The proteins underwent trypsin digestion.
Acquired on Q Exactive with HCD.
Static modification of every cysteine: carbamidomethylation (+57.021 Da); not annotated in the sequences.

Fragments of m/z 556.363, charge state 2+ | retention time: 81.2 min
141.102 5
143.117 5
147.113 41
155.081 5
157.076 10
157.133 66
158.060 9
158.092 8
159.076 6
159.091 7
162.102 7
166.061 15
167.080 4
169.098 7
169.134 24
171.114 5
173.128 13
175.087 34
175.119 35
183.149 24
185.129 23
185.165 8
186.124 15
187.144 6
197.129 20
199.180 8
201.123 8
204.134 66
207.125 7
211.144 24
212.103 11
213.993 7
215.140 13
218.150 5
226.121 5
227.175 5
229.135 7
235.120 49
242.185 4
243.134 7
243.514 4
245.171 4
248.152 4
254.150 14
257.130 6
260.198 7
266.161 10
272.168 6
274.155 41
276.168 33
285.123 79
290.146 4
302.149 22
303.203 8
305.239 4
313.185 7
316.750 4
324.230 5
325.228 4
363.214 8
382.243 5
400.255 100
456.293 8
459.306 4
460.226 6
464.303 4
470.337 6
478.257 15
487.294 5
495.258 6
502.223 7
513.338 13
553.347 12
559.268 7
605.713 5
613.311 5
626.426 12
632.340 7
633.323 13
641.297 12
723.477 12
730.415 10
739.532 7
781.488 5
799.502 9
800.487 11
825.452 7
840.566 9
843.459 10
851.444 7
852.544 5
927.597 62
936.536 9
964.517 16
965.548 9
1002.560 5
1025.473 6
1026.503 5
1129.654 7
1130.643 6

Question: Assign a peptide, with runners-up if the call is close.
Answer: ALSTLRPLLK
Chance of being right: 0.99
Other possibilities: none in contention

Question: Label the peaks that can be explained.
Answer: {"147.11": "y1", "157.13": "a2", "185.13": "b2", "242.19": "y2-H2O", "254.15": "b3-H2O", "260.20": "y2", "313.19": "b6-NH3++", "464.30": "y8++", "470.34": "y4", "626.43": "y5", "840.57": "y7", "852.54": "b8", "927.60": "y8"}

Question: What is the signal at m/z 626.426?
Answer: m/z 626.426 is due to y5, that is, the last 5 residues (RPLLK), charge 1+.

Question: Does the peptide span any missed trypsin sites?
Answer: Count: 0.

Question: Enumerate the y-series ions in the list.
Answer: y1, y2, y4, y5, y7 and y8.

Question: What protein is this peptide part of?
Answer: Pyridine nucleotide-disulfide oxidoreductase domain-containing protein 2 (Pyroxd2, Q68FT3), residues 198 to 207.